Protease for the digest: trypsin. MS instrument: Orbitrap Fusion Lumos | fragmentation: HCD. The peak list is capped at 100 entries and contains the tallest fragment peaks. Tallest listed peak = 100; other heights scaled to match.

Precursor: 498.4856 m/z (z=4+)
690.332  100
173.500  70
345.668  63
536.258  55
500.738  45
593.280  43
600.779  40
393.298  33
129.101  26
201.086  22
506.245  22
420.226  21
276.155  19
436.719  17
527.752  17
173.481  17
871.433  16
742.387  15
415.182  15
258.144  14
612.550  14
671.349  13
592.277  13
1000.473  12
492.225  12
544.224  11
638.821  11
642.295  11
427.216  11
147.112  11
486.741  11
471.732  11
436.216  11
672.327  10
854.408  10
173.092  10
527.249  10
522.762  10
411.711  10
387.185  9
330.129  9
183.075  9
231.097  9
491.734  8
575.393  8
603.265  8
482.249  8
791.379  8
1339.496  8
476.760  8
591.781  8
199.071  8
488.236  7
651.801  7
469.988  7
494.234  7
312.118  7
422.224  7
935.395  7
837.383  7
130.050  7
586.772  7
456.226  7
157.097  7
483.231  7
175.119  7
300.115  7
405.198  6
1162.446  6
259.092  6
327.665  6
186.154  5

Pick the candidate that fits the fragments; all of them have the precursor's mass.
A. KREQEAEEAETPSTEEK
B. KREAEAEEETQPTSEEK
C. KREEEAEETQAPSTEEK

A, i.e. KREQEAEEAETPSTEEK.

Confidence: 99%
Fragment ions:
| m/z | ion |
|---|---|
| 129.101 | y(1)-H2O |
| 147.112 | y(1) |
| 173.092 | EA-CO internal |
| 183.075 | EA-H2O internal |
| 201.086 | EA internal |
| 231.097 | ET internal |
| 258.144 | y(2)-H2O |
| 259.092 | EE internal |
| 276.155 | y(2) |
| 312.118 | EAE-H2O internal |
| 327.665 | b(5)-NH3++ |
| 330.129 | EAE internal |
| 345.668 | y(6)++ |
| 387.185 | y(3)-H2O |
| 405.198 | y(3) |
| 415.182 | ETPS internal |
| 427.216 | b(7)-H2O++ |
| 436.216 | b(7)++ |
| 488.236 | y(4)-H2O |
| 491.734 | b(8)-H2O++ |
| 492.225 | b(8)-NH3++ |
| 494.234 | parent-NH3++++ |
| 500.738 | b(8)++ |
| 506.245 | y(4) |
| 527.249 | b(9)-H2O++ |
| 536.258 | b(9)++ |
| 544.224 | PSTEE internal |
| 591.781 | b(10)-H2O++ |
| 593.280 | y(5) |
| 600.779 | b(10)++ |
| 642.295 | b(11)-H2O++ |
| 671.349 | b(5) |
| 672.327 | y(6)-H2O |
| 690.332 | y(6) |
| 742.387 | b(6) |
| 791.379 | y(7) |
| 854.408 | b(7)-NH3 |
| 871.433 | b(7) |
| 1000.473 | b(8) |